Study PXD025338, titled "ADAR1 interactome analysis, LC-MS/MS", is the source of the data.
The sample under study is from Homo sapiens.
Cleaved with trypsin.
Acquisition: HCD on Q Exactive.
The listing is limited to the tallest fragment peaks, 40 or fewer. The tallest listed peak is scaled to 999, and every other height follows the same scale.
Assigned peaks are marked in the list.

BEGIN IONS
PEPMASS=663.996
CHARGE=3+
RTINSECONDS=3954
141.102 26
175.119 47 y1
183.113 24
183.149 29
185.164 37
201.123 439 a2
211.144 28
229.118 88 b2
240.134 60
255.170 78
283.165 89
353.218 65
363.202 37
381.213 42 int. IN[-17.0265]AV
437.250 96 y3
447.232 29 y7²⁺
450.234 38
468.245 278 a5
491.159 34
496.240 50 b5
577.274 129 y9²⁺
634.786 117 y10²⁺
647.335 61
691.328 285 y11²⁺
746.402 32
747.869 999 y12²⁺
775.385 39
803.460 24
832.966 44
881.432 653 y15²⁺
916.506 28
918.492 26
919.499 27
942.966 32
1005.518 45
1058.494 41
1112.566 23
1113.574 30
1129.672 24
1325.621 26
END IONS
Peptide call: DIN[-17.0265]AVLIDMERQGDVYR (leaning)
Measured neutral mass: 1988.966 Da